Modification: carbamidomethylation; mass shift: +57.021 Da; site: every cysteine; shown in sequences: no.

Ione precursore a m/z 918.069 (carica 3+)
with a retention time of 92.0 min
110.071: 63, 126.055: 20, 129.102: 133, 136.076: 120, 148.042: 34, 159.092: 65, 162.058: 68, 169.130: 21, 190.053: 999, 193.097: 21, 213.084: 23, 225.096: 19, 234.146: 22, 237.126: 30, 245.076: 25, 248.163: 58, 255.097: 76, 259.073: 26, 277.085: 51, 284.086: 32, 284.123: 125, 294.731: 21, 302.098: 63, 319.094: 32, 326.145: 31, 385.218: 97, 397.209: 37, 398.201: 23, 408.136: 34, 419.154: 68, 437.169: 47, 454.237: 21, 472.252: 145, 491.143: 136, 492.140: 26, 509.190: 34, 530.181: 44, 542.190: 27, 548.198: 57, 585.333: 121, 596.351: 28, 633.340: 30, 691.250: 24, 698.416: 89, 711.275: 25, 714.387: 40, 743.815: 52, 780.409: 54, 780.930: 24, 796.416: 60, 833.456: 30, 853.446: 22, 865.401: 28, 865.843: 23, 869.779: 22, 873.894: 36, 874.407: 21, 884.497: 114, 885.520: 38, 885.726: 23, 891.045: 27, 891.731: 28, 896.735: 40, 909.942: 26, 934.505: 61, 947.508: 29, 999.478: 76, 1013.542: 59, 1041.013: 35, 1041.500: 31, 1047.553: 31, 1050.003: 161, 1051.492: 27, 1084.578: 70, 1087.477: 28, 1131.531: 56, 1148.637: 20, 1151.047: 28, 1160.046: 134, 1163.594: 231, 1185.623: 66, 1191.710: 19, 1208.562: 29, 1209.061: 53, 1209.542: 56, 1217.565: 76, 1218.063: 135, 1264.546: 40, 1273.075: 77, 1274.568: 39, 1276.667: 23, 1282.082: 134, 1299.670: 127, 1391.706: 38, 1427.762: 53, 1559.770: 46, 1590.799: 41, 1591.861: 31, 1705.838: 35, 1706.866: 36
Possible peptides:
* (carb)-M(ox)ENGYTYEDYKNTAEWLLSHTK	90%
Modified residues: carbamylation on the N-terminus and oxidation on M1; Calculated mass: 2751.2123 Da; Explained intensity: 37%; Precursor neutral mass: 2751.185 Da; Residues the ladder does not order: M1-N3, Y7-E8, T21-K22
Ion assignments:
y2+: 248.163
y3+: 385.218
y4+: 472.252
y5+: 585.333
y6+: 698.416
y7+: 884.497
y8+: 1013.542
y9+: 1084.578
y10+: 1185.623
y11+: 1299.670
y12+: 1427.762
y12++: 714.387
y13+: 1590.799
y14+: 1705.838
y16++: 999.478
y17++: 1050.003
y18++: 1131.531
y19++: 1160.046
y1-H2O+: 129.102
y4-H2O+: 454.237
y17-H2O++: 1041.013
y17-NH3++: 1041.500
y19-H2O++: 1151.047
y20-NH3++: 1208.562
y21-NH3++: 1273.075
internal SHT: 326.145
internal YED: 408.136
internal TYED: 509.190
immonium H: 110.071
immonium Y: 136.076
immonium W: 159.092
y20-NH3++ iso1: 1209.061

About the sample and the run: The sample was taken from Homo sapiens. Enzyme: trypsin. Fragmentation was carried out by HCD.